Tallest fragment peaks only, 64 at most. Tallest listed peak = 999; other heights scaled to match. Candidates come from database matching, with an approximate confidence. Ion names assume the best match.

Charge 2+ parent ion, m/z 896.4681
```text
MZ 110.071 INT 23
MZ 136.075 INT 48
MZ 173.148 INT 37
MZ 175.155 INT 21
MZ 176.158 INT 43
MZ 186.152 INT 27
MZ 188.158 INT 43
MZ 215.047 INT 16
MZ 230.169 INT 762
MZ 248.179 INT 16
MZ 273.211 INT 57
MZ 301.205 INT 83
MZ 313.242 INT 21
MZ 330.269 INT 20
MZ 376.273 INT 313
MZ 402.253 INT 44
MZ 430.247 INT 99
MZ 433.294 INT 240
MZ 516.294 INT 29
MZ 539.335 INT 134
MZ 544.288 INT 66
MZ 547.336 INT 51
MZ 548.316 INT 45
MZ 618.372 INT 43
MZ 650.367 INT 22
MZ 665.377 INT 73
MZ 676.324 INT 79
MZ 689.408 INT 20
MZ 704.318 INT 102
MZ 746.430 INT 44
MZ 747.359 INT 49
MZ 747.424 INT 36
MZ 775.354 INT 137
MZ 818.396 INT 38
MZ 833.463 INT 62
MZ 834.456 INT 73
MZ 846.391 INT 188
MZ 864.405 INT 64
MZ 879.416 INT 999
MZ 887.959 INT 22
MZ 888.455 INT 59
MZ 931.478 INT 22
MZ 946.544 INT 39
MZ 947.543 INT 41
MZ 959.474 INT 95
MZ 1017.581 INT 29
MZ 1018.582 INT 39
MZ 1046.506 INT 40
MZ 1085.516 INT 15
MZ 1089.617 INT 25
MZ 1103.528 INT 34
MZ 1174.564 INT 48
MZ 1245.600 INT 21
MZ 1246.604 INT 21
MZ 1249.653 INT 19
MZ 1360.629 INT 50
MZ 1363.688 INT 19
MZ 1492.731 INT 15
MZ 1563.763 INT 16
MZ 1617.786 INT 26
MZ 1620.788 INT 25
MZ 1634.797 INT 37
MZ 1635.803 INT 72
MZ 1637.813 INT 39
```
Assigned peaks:
230.169 → tag ion
273.211 → a1
301.205 → b1
376.273 → y1
402.253 → a2
430.247 → b2
433.294 → y2
516.294 → a3
544.288 → b3
547.336 → y3
618.372 → y4
676.324 → a4
689.408 → y5
704.318 → b4
746.430 → y6
747.359 → a5
775.354 → b5
818.396 → a6
833.463 → y7
846.391 → b6
887.959 → precursor-NH3++
931.478 → a7
946.544 → y8
947.543 → y8 13C
959.474 → b7
1017.581 → y9
1046.506 → b8
1085.516 → b9-H2O
1103.528 → b9
1174.564 → b10
1245.600 → b11
1246.604 → b11 13C
Plausible peptides:
- [+229.1629]-AENC[+57.0215]AALSGAANGK[+229.1629] (near certain, 99%)
Formula: C68[13C]8H128N20[15N]2O25S | Precursor error: -7.5 ppm | Intensity explained: 57% | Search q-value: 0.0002 | Measured neutral mass: 1790.922 Da | Residues the ladder does not order: none

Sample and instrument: Protease: trypsin. The spectra were recorded with HCD fragmentation.